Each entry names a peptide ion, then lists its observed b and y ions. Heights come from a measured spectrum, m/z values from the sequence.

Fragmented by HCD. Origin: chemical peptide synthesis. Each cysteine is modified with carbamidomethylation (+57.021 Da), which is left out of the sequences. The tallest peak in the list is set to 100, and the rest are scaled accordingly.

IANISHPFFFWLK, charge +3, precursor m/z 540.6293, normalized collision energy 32
BEGIN PEAKS
  147.113 / 23% [y1]
  185.128 / 31% [b2]
  260.197 / 21% [y2]
  299.171 / 12% [b3]
  446.276 / 15% [y3]
  492.771 / 11% [y7++]
  561.300 / 15% [y8++]
  593.345 / 9% [y4]
  604.816 / 15% [y9++]
  636.346 / 2% [b6]
  661.358 / 9% [y10++]
  718.380 / 35% [y11++]
  740.413 / 11% [y5]
  753.898 / 67% [y12++]
  887.481 / 9% [y6]
  984.534 / 100% [y7]
  1121.593 / 11% [y8]
  1174.604 / 2% [b10]
  1208.625 / 20% [y9]
  1321.709 / 2% [y10]
  1360.684 / 6% [b11]
END PEAKS

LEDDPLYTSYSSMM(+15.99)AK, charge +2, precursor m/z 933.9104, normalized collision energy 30
BEGIN PEAKS
  147.113 / 9% [y1]
  218.150 / 8% [y2]
  243.134 / 54% [b2]
  358.161 / 19% [b3]
  365.185 / 24% [y3]
  473.188 / 37% [b4]
  496.226 / 11% [y4]
  570.241 / 22% [b5]
  583.258 / 17% [y5]
  670.290 / 30% [y6]
  683.325 / 19% [b6]
  697.820 / 20% [y12++]
  833.353 / 24% [y7]
  846.388 / 13% [b7]
  920.385 / 51% [y8]
  947.436 / 4% [b8]
  1021.433 / 100% [y9]
  1184.496 / 63% [y10]
  1297.580 / 8% [y11]
  1394.633 / 36% [y12]
END PEAKS

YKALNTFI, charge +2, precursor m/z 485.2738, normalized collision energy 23
BEGIN PEAKS
  132.102 / 78% [y1]
  279.170 / 44% [y2]
  292.166 / 18% [b2]
  346.192 / 14% [b6++]
  363.203 / 3% [b3]
  380.218 / 6% [y3]
  419.727 / 14% [b7++]
  476.287 / 20% [b4]
  494.261 / 11% [y4]
  590.330 / 14% [b5]
  678.382 / 4% [y6]
  691.377 / 100% [b6]
  806.477 / 8% [y7]
  838.446 / 97% [b7]
END PEAKS

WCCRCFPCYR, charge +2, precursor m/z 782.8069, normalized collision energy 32
BEGIN PEAKS
  175.119 / 82% [y1]
  338.182 / 29% [y2]
  347.117 / 20% [b2]
  485.678 / 8% [b6++]
  498.213 / 15% [y3]
  529.737 / 13% [y7++]
  595.266 / 100% [y4]
  609.752 / 46% [y8++]
  663.249 / 28% [b4]
  689.767 / 21% [y9++]
  742.334 / 44% [y5]
  823.280 / 16% [b5]
  902.365 / 67% [y6]
  970.348 / 63% [b6]
  1227.432 / 18% [b8]
  1390.495 / 24% [b9]
END PEAKS

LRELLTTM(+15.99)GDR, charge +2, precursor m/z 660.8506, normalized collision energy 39
BEGIN PEAKS
  175.119 / 100% [y1]
  270.192 / 18% [b2]
  290.146 / 3% [y2]
  347.167 / 13% [y3]
  363.729 / 2% [b6++]
  399.235 / 10% [b3]
  405.195 / 4% [y7++]
  512.319 / 11% [b4]
  625.403 / 16% [b5]
  696.298 / 3% [y6]
  726.451 / 9% [b6]
  827.499 / 7% [b7]
  922.466 / 3% [y8]
  1051.509 / 3% [y9]
  1146.582 / 2% [b10]
END PEAKS

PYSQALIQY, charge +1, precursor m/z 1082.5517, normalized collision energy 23
BEGIN PEAKS
  261.123 / 1% [b2]
  310.140 / 2% [y2]
  348.155 / 4% [b3]
  423.224 / 2% [y3]
  476.214 / 16% [b4]
  536.308 / 1% [y4]
  547.251 / 30% [b5]
  607.345 / 3% [y5]
  660.335 / 91% [b6]
  735.404 / 3% [y6]
  773.419 / 100% [b7]
  822.436 / 4% [y7]
  901.478 / 45% [b8]
END PEAKS

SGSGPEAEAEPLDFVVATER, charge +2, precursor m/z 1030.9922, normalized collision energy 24
BEGIN PEAKS
  175.119 / 3% [y1]
  304.162 / 4% [y2]
  386.167 / 1% [b5]
  405.209 / 11% [y3]
  476.246 / 24% [y4]
  515.210 / 8% [b6]
  575.315 / 18% [y5]
  586.247 / 14% [b7]
  674.383 / 7% [y6]
  715.289 / 20% [b8]
  786.326 / 16% [b9]
  821.452 / 11% [y7]
  886.939 / 16% [y16++]
  915.369 / 39% [b10]
  915.449 / 6% [y17++]
  936.479 / 6% [y8]
  958.965 / 4% [y18++]
  1049.563 / 2% [y9]
  1125.506 / 2% [b12]
  1146.615 / 100% [y10]
  1240.533 / 3% [b13]
  1275.658 / 26% [y11]
  1346.695 / 35% [y12]
  1387.601 / 2% [b14]
  1475.738 / 23% [y13]
  1486.670 / 3% [b15]
  1546.775 / 10% [y14]
  1585.738 / 4% [b16]
  1656.775 / 2% [b17]
END PEAKS